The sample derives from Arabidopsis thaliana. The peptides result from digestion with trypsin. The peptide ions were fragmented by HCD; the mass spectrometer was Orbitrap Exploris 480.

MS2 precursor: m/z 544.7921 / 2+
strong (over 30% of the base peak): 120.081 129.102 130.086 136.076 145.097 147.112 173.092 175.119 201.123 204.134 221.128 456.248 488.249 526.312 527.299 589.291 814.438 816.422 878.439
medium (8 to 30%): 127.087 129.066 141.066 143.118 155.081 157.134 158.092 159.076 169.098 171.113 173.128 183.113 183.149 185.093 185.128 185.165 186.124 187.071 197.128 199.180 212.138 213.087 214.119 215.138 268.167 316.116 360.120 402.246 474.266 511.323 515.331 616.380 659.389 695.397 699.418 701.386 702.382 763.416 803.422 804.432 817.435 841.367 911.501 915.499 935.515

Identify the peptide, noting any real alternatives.
IPDM[Oxidation]TIINR (0.99)

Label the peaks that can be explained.
488.249 = y8++, 175.119 = y1, 456.248 = y8-CH4SO++, 814.438 = y7-CH4SO, 878.439 = y7, 616.380 = y5, 515.331 = y4, 763.416 = y6, 158.092 = y1-NH3, 402.246 = y3, 183.149 = a2, 699.418 = y6-CH4SO

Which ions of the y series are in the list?
y1, y3, y4, y5, y6, y7 and y8.

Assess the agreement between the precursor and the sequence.
m/z calculated: 544.7921. Resulting error: +0.1 ppm.

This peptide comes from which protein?
UDP-D-apiose/UDP-D-xylose synthase 1 (AXS1, Q9ZUY6), residues 342 to 350; it is shared, with other genes numbering 3.

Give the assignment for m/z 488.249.
Ion: y8++. m/z: 488.249. Corresponds to the last 8 residues (PDMTIINR), charge 2+.